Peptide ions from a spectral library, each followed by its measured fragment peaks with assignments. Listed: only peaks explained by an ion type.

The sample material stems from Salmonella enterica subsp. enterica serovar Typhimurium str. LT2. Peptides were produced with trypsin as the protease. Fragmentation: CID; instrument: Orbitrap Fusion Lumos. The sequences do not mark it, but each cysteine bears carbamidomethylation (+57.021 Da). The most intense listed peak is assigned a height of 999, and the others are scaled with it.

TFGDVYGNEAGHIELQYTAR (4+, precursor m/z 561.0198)
	221.128[115] = a2
	319.666[95] = y5++
	347.204[237] = y3
	501.252[110] = y13+++
	510.267[999] = y4
	594.312[175] = y10++
	629.831[424] = y11++
	638.326[139] = y5
	664.985[230] = y18+++
	683.304[113] = b6
	694.352[121] = y12++
	737.319[135] = b14-NH3++
	745.831[555] = b14++
	779.883[99] = y14++
	793.862[120] = b15-NH3++
	802.373[286] = b15++
	866.402[246] = b16++
Conf.: 0.99

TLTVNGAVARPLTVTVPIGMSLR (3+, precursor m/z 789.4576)
	387.221[60] = y7++
	397.244[19] = b4-H2O
	483.280[23] = b10-H2O++
	492.286[32] = b10++
	529.299[15] = b5
	563.297[39] = y5
	638.871[20] = b13-H2O++
	639.349[24] = b7-H2O
	647.879[27] = b13++
	676.385[20] = y6
	688.407[75] = b14-H2O++
	692.405[69] = y13++
	697.412[47] = b14++
	718.082[15] = y21+++
	738.416[30] = b8-H2O
	738.931[231] = b15-H2O++
	747.936[97] = b15++
	756.425[23] = b8
	770.454[103] = y14++
	773.434[999] = y7
	797.470[75] = b16++
	797.971[85] = b16++ 13C
	805.974[125] = y15++
	809.454[20] = b9-H2O
	855.508[79] = y16++
	872.501[81] = y8
	891.026[23] = y17++
	891.528[31] = y17++ 13C
	919.538[129] = y18++
	973.550[130] = y9
	976.559[224] = y19++
	983.563[101] = b10
	1026.094[53] = y20++
	1068.109[20] = y21-NH3++
	1072.616[18] = y10
	1076.617[169] = y21++
	1173.662[28] = y11
	1383.799[33] = y13
	1593.932[30] = b16
Conf.: 0.99

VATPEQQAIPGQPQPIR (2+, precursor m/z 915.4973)
	385.256[18] = y3
	610.367[135] = y5
	667.341[37] = internal PEQQAI
	754.372[20] = b7
	779.920[193] = y14++
	795.447[14] = y7
	807.400[20] = b8-H2O
	821.436[13] = y15-H2O++
	825.409[45] = b8
	830.443[75] = y15++
	892.499[999] = y8
	906.491[41] = prec-H2O++
	920.482[208] = b9-H2O
	938.493[410] = b9
	1005.583[48] = y9
	1076.620[35] = y10
	1204.679[12] = y11
	1220.626[85] = b12
	1445.736[16] = b14
Conf.: 0.99

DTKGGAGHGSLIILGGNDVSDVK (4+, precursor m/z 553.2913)
	246.182[45] = y2
	344.121[27] = internal GGND
	361.209[38] = y3
	388.694[47] = y7++
	403.220[51] = b13+++
	417.205[87] = y8++
	437.203[37] = y9-NH3++
	440.915[444] = b14+++
	445.716[212] = y9++
	448.242[140] = y4
	459.923[403] = b15+++
	478.930[122] = b16+++
	491.243[17] = b11++
	493.745[56] = y10-NH3++
	502.258[229] = y10++
	516.944[33] = b17+++
	538.780[77] = b12-H2O++
	547.310[101] = y5
	547.785[54] = b12++
	555.287[27] = b18+++
	555.621[39] = b18+++ 13C
	558.800[16] = y11++
	588.310[126] = b19+++
	595.321[18] = b13-H2O++
	604.327[999] = b13++
	655.663[73] = b21+++
	660.869[362] = b14++
	662.338[59] = y6
	688.686[196] = b22+++
	689.382[92] = b15++
	689.882[97] = b15++ 13C
	717.891[60] = b16++
	774.913[13] = b17++
	776.381[76] = y7
	816.376[38] = y8-NH3
	832.426[71] = b18++
	833.404[157] = y8
	873.397[110] = y9-NH3
	890.424[410] = y9
	982.991[26] = b21++
	983.491[35] = b21++ 13C
	986.482[14] = y10-NH3
	1003.508[29] = y10
Conf.: 0.99